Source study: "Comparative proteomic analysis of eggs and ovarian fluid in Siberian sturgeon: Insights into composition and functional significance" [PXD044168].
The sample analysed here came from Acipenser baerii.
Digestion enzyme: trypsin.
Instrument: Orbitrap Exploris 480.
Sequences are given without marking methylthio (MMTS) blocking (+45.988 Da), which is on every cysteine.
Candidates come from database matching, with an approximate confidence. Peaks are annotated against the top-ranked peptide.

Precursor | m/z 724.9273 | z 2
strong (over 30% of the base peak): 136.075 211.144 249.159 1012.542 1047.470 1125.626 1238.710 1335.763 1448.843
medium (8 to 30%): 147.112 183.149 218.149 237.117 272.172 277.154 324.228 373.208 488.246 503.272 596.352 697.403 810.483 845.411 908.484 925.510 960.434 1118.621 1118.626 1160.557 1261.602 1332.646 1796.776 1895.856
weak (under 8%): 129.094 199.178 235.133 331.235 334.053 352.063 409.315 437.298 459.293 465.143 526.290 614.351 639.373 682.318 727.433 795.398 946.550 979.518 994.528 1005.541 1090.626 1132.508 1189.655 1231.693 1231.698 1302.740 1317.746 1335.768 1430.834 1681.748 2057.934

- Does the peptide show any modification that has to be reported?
  The answer is no.

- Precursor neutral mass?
  It comes to 1447.840 Da, via (m/z − 1.00728) × 2.

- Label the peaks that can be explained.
  147.112,y1
218.149,y2
331.235,y3
459.293,y4
596.352,y5
697.403,y6
810.483,y7
925.510,y8
1012.542,y9
1125.626,y10
1238.710,y11
1335.763,y12
211.144,b2
324.228,b3
639.373,b6
1118.621,b10
1231.698,b11
1302.740,b12
908.484,y8-NH3
994.528,y9-H2O
1317.746,y12-H2O
183.149,a2
1090.626,a10
1448.843,precursor
526.290,internal PLLSD

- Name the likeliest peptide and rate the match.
  * IPLLSDLTHQIAK 99%